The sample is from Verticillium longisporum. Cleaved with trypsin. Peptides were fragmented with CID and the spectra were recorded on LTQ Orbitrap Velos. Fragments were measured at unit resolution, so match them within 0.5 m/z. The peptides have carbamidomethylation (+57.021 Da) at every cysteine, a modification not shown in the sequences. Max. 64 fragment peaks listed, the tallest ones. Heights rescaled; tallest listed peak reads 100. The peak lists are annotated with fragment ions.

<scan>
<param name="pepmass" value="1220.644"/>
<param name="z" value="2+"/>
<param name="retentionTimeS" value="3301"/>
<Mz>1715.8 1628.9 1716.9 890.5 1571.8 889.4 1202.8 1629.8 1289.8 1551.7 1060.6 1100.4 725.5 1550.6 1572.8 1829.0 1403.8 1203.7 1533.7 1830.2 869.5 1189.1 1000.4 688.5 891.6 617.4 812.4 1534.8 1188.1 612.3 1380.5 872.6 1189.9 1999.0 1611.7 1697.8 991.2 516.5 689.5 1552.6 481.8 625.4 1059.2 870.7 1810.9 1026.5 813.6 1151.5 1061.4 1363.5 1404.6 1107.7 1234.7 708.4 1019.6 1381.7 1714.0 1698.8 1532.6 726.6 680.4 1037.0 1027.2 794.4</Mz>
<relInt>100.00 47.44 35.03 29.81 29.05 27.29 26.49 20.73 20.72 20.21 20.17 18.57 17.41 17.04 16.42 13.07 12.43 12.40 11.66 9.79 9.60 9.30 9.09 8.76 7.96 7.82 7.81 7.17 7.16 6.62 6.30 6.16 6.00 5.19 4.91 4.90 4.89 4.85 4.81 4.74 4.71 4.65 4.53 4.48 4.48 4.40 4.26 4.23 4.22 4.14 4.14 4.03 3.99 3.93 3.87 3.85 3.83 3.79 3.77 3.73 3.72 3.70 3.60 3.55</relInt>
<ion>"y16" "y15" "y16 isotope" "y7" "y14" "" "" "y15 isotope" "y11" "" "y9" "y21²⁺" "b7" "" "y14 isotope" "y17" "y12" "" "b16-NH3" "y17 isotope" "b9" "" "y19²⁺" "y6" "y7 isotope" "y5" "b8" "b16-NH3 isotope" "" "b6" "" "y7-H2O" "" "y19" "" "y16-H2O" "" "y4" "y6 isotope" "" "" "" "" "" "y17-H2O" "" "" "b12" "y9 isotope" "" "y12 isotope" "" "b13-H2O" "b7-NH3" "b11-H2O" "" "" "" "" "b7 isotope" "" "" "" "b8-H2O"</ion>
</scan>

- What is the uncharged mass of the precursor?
  2439.273 Da [(m/z − 1.00728) × 2].

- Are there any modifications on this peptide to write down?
  Yes, it carries oxidation on W17.

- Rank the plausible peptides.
  IQEAGLISGPANTQGIW[Oxidation]ATDLLR (0.90)

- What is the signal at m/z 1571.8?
  m/z 1571.8 is due to y14, that is, the last 14 residues (PANTQGIWATDLLR), charge 1+.